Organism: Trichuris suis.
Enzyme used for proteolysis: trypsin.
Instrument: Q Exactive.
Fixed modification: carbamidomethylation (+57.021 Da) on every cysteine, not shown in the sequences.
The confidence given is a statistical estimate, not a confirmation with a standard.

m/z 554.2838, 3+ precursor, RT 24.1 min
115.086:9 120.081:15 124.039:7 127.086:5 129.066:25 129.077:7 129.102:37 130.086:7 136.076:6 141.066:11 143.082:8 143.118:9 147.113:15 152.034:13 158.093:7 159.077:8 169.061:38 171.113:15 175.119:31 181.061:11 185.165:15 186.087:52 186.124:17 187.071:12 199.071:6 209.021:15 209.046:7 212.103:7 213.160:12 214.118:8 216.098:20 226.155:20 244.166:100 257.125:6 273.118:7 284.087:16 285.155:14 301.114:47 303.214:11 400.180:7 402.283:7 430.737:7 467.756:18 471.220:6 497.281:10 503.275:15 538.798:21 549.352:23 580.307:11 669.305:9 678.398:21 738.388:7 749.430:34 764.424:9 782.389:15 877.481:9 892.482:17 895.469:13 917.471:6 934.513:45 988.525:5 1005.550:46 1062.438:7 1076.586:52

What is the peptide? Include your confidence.
GQDANVAAGQAEFVKR
P(correct): 99%
Runners-up: none close

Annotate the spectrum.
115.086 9 internal AA-CO
120.081 15 imm(F)
124.039 7 n/a
127.086 5 n/a
129.066 25 internal AG
129.077 7 n/a
129.102 37 n/a
130.086 7 n/a
136.076 6 n/a
141.066 11 n/a
143.082 8 internal AA
143.118 9 internal VA-CO
147.113 15 n/a
152.034 13 n/a
158.093 7 a2+
159.077 8 internal DA-CO
169.061 38 b2-NH3+
171.113 15 internal VA
175.119 31 y1+
181.061 11 n/a
185.165 15 n/a
186.087 52 b2+
186.124 17 internal NV-CO
187.071 12 internal DA
199.071 6 n/a
209.021 15 n/a
209.046 7 n/a
212.103 7 n/a
213.160 12 n/a
214.118 8 internal NV
216.098 20 n/a
226.155 20 n/a
244.166 100 n/a
257.125 6 internal AGQ
273.118 7 a3+
284.087 16 b3-NH3+
285.155 14 internal ANV
301.114 47 b3+
303.214 11 y2+
400.180 7 internal DANV
402.283 7 y3+
430.737 7 y7-NH3++
467.756 18 y8++
471.220 6 n/a
497.281 10 n/a
503.275 15 y9++
538.798 21 y10++
549.352 23 y4+
580.307 11 n/a
669.305 9 n/a
678.398 21 y5+
738.388 7 y14++
749.430 34 y6+
764.424 9 n/a
782.389 15 n/a
877.481 9 y7+
892.482 17 n/a
895.469 13 n/a
917.471 6 n/a
934.513 45 y8+
988.525 5 y9-NH3+
1005.550 46 y9+
1062.438 7 n/a
1076.586 52 y10+